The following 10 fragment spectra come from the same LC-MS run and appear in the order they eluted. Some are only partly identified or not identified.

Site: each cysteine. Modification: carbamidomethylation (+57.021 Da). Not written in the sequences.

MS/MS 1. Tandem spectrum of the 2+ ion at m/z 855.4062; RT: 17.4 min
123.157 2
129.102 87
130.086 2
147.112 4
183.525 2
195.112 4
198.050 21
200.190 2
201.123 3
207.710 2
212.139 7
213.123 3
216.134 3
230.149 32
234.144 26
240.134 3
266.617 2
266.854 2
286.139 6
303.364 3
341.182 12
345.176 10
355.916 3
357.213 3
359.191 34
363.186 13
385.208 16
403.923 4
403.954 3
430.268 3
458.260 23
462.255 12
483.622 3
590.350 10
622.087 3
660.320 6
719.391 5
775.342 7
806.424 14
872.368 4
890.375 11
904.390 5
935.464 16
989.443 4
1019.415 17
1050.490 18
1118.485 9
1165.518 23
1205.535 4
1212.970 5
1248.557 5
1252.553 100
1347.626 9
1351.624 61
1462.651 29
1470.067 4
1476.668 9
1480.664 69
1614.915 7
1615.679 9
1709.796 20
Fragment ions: y1 +K 147.112; y2 +S 234.144; y3 +E 363.186; y4 +V 462.255; y5 +K 590.350; y6 +E 719.391; y7 +S 806.424; y8 +E 935.464; y9 +D 1050.490; y10 +D 1165.518; y11 +S 1252.553; y12 +V 1351.624; y13 +E 1480.664; b2 +TK 230.149; b3 +E 359.191; b4 +V 458.260; b6 +SD 660.320; b7 +D 775.342; b8 +E 904.390; b11 +SEK 1248.557; b12 +V 1347.626; b13 +E 1476.668; y1-H2O 129.102; y1-NH3 130.086; y2-H2O 216.134; y3-H2O 345.176; y13-H2O 1462.651; b2-H2O 212.139; b2-NH3 213.123; b3-H2O 341.182; a4 430.268; prec 1709.796; int. KEV 357.213
Suggested sequence: TKEVSDDESEKVESK
Match confidence: 99%

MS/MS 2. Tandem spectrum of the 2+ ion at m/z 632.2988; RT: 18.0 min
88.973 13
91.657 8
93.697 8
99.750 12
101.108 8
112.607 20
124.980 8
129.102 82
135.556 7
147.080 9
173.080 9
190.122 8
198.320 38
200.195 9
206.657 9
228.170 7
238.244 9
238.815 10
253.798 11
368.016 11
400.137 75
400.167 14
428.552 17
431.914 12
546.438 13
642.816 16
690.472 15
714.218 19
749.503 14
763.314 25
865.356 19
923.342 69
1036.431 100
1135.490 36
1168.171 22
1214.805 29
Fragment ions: y6 763.314; y7 +C 923.342; y8 +I 1036.431; y9 +V 1135.490; b2 +KV 228.170; a1 101.108
Suggested sequence: KVICDQCQGR
Match confidence: 90%

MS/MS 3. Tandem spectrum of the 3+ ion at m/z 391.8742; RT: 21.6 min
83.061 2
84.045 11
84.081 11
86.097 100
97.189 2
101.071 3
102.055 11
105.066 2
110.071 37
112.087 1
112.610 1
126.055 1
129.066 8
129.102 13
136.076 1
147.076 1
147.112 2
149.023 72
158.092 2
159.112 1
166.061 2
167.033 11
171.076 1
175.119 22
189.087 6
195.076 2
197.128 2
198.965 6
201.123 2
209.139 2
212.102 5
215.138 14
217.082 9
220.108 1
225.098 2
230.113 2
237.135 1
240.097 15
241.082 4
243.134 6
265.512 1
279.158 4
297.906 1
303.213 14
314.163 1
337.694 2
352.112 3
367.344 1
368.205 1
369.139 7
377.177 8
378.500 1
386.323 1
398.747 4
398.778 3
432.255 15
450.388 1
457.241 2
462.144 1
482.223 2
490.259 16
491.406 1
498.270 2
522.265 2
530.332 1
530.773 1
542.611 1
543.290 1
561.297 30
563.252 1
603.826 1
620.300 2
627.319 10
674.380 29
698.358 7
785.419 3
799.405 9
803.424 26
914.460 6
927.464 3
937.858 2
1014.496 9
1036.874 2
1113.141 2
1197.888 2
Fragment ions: y1 +R 175.119; y2 +K 303.213; y3 +E 432.255; y4 +E 561.297; y5 +L 674.380; y5^2 337.694; y6 +E 803.424; b2 +IE 243.134; y1-NH3 158.092; y4-H2O 543.290; y6-H2O 785.419; y7-NH3 914.460; y7-H2O^2 457.241; b4-H2O 482.223; a2 215.138; imm E-H2O 84.045; imm K-NH3 84.081; imm L/I 86.097; imm Q 101.071; imm E 102.055; imm R-NH3 112.087
Suggested sequence: IEQELEEKR
Match confidence: 99%
Apparently also in the isolation window: VSEVHSQTAHLSDR (4+), giving y3 377.177; y4 490.259; y5 627.319; y6 698.358; y7 799.405; y8 927.464; y9 1014.496

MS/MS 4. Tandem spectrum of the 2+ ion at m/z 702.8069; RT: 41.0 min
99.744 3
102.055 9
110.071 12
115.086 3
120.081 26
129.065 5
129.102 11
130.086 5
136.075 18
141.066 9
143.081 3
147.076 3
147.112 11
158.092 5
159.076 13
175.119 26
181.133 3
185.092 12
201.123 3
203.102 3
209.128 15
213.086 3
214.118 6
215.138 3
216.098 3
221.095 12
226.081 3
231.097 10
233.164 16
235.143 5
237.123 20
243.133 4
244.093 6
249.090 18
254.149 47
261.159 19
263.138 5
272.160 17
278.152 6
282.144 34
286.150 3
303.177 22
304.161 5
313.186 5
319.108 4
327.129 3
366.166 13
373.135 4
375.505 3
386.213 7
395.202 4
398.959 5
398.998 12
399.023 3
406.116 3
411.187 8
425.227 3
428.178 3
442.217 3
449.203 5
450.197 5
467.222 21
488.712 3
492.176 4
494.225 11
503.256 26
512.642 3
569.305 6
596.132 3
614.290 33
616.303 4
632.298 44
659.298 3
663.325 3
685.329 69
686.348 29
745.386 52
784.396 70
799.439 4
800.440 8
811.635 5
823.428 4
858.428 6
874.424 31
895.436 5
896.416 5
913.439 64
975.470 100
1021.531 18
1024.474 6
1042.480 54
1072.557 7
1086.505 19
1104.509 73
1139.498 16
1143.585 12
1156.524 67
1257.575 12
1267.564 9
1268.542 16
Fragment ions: y1 +R 175.119; y2 +E 304.161; y3 +Y 467.222; y4 +F 614.290; y5 +A 685.329; y6 +V 784.396; y7 +E 913.439; y8 +E 1042.480; y9 +N 1156.524; y10 +T 1257.575; b2 +M[Oxidation]T 249.090; b4 +NE 492.176; y1-NH3 158.092; y2-H2O 286.150; y3-NH3 450.197; y7-H2O 895.436; y7-NH3 896.416; y8-H2O 1024.474; y9-NH3 1139.498; b2-CH4SO 185.092; b4-CH4SO 428.178; a2 221.095; int. NEE 373.135; imm E 102.055; imm F 120.081; imm Y 136.075
Suggested sequence: M[Oxidation]TNEEVAFYER
Match confidence: 99%

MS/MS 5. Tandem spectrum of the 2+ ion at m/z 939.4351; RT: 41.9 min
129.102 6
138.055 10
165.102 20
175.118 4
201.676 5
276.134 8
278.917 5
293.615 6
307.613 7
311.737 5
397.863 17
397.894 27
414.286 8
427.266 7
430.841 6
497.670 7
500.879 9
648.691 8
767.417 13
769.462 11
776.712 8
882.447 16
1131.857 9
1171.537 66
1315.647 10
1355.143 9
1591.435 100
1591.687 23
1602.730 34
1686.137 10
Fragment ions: y6 767.417; y7 +D 882.447; y10 +SSD 1171.537; y15 1602.730; b2 +FQ 276.134; y1-H2O 129.102
Suggested sequence: FQGSSSISSDDYFGRPK
Match confidence: 90%

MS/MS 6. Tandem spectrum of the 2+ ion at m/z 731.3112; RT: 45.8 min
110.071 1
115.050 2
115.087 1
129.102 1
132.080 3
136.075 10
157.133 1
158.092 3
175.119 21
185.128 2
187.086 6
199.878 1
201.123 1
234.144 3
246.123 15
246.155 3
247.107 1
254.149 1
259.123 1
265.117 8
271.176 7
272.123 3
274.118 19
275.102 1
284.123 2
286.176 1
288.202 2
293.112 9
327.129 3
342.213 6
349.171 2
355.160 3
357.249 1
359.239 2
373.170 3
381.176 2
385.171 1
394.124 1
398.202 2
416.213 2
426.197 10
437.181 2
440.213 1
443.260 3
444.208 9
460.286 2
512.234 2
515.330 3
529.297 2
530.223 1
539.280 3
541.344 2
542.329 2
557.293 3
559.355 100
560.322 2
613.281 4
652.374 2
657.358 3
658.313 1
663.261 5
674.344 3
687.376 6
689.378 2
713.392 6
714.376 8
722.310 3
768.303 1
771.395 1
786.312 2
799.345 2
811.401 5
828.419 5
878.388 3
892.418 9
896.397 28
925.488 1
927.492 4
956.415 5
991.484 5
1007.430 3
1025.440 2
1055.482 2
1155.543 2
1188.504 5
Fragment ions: y2 +SK 234.144; y3 +D 349.171; y4 +Y 512.234; y5 +T 613.281; y7 +GE 799.345; y8 +P 896.397; y9 +E 1025.440; y10 +Y 1188.504; b2 +SW 274.118; b3 +Y 437.181; y1-H2O 129.102; y8-H2O 878.388; y9-H2O 1007.430; a2 246.123; prec-H2O^2 722.310; int. EPG 284.123; int. PGET 385.171; int. PGETYD 663.261; imm Y 136.075
Suggested sequence: SWYEPGETYDSK
Match confidence: 99%

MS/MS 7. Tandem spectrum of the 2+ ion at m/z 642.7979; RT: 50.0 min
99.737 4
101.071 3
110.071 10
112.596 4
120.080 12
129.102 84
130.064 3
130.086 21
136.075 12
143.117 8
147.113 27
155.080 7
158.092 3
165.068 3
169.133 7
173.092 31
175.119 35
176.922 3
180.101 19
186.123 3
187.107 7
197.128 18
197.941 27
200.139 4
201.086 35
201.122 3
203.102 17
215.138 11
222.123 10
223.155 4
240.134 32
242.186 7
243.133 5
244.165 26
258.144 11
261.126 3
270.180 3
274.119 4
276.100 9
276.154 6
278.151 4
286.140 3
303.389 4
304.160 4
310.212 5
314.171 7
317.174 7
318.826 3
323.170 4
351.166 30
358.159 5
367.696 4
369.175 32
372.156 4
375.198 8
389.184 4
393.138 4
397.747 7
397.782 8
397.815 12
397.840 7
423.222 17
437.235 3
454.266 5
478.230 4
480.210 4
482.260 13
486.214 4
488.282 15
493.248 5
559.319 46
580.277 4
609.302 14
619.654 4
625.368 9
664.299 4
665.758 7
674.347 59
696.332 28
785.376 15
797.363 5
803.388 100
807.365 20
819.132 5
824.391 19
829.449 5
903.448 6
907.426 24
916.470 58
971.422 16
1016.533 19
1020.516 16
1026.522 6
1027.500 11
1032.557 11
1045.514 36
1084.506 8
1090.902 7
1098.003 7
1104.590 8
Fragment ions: y1 +K 147.113; y2 +E 276.154; y3 +F 423.222; y4 +W 609.302; y5 +S 696.332; y6 +Q 824.391; y7 +M[Oxidation] 971.422; y7^2 486.214; y8 +L 1084.506; b2 +AE 201.086; b3 +L 314.171; y1-H2O 129.102; y1-NH3 130.086; y2-H2O 258.144; y6-NH3 807.365; y7-CH4SO 907.426; y8-CH4SO 1020.516; a2 173.092; int. LM[Oxidation]Q 389.184; imm Q 101.071; imm F 120.080
Suggested sequence: AELM[Oxidation]QSWFEK
Match confidence: 99%

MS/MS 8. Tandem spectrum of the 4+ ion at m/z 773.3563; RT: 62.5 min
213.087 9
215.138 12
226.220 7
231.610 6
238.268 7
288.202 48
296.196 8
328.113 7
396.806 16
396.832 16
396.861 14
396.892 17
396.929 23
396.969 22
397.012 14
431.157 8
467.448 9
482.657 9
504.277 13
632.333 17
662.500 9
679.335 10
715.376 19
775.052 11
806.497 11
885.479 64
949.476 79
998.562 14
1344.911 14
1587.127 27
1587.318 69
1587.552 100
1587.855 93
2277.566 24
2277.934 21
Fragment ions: y2 +IR 288.202; y4 +TD 504.277; y5 +Q 632.333; y8 +GLM[Oxidation] 949.476; b2 +IT 215.138; y6-CH4SO 715.376; y8-CH4SO 885.479; y9-CH4SO 998.562; b3-H2O 296.196; int. DPD 328.113
Suggested sequence: ITVEDPDPDDDDNKCSVLIGLM[Oxidation]QTDIR
Match confidence: 60%
Lower-ranked matches: anything else, probability 40%

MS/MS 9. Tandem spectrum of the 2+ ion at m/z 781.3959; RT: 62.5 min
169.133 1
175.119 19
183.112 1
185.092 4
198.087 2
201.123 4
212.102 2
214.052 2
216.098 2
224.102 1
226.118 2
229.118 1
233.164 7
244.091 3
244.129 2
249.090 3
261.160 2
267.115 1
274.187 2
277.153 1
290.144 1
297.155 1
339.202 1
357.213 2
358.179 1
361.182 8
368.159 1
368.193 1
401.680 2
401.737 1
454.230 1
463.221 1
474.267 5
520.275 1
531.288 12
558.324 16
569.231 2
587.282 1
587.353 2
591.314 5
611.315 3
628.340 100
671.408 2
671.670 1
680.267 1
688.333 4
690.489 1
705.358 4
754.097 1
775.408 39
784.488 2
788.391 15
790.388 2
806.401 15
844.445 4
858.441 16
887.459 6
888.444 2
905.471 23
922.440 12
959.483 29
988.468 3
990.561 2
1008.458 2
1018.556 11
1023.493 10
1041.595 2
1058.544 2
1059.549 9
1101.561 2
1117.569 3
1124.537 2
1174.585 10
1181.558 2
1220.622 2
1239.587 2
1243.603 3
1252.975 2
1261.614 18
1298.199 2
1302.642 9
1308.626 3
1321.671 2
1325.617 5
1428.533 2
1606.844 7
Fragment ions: y1 +R 175.119; y2 +V 274.187; y4 +AE 474.267; y5 +I 587.353; y7 +QE 844.445; y8 +D 959.483; y9 +V 1058.544; b2 +FL 261.160; b3-H2O 358.179; a2 233.164
Suggested sequence: FLDQVDQEIAEVR
Match confidence: 90%
Apparently also in the isolation window: KDLYANTVLSGGTTM[Oxidation]FPGIADR (3+), giving b2 244.129; y2 290.144; b3 357.213; y3 361.182; b4 520.275; y5 531.288; b5 591.314; y6 628.340; b6 705.358; y7 775.408; b7 806.401; b8 905.471; y8 922.440; b9 1018.556; y9 1023.493; y10 1124.537; y11 1181.558; y13 1325.617

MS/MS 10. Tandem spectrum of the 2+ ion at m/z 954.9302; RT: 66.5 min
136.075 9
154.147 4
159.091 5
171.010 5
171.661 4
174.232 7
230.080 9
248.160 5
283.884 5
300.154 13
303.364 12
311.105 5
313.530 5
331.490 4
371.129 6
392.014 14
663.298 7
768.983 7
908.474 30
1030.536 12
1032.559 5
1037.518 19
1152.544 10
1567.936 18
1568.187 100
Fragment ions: y8 908.474; y9 +E 1037.518; y10 +D 1152.544; b3 +ADI 300.154; int. PSSYLD 663.298; imm Y 136.075
Suggested sequence: ADIYM[Oxidation]FDEPSSYLDVK
Match confidence: 90%

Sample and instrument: This one is from Schistosoma mansoni. Conditions of this sample: material: esophageal fragment of adult worm; time: adult, 45 days after mouse infection. The sample was digested using trypsin. The mass spectrometer was Q Exactive HF.